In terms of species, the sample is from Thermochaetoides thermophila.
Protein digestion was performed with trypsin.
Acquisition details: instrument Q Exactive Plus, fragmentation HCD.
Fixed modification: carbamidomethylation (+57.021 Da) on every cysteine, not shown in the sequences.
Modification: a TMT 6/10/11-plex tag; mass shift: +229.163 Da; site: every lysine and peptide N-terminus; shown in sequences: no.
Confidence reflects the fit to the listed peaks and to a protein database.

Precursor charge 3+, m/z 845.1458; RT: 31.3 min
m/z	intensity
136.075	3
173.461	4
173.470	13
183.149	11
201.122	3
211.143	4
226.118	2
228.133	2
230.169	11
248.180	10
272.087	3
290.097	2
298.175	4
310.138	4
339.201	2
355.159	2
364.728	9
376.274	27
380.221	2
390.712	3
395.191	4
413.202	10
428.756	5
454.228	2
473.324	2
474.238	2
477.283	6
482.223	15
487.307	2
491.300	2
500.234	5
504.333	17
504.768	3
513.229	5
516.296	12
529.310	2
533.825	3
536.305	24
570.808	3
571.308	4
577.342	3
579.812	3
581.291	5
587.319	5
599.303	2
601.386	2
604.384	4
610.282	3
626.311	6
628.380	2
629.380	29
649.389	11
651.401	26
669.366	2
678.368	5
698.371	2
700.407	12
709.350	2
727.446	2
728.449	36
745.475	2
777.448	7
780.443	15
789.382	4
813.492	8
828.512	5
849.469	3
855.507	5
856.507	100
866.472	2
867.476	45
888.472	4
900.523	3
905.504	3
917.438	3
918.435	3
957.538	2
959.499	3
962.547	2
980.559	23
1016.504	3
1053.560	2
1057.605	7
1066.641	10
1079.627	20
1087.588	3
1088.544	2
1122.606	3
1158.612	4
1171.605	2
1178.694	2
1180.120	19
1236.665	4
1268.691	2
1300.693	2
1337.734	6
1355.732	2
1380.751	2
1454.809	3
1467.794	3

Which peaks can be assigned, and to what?
b6: 856.507
y5: 867.476
b5: 728.449
b4: 629.380
y1: 376.274
y3: 651.401
y6: 980.559
y7: 1079.627
y2: 504.333
y4: 780.443
b3: 516.296
intact tag: 230.169
internal PI-CO: 183.149
b8: 1066.641
internal PISD: 413.202
b11-H2O: 1337.734
internal PISDS: 500.234
a6: 828.512
internal PIS: 298.175
internal PI: 211.143
internal SDS-H2O: 272.087
y5-H2O: 849.469
y11: 1467.794
b12: 1454.809
internal IS: 201.122
internal QP: 226.118
y10: 1380.751
y8: 1178.694
internal QPI: 339.201
b11: 1355.732
internal VQ: 228.133
y6-H2O: 962.547
a4: 601.386
y2-NH3: 487.307
internal SDS: 290.097
b10: 1268.691
internal PISDSV: 599.303

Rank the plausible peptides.
SAQIVQPISDSVVLSEFQK
P(correct): 99%

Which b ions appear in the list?
b3, b4, b5, b6, b8, b10, b11 and b12.

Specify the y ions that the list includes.
y1, y2, y3, y4, y5, y6, y7, y8, y10 and y11.

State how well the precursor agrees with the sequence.
The calculated m/z equals 845.1474; accordingly, the error equals -1.9 ppm.

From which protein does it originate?
Thioredoxin domain-containing protein (CTHT_0024610, G0S5F4, Chaetomium thermophilum), residues 84 to 102.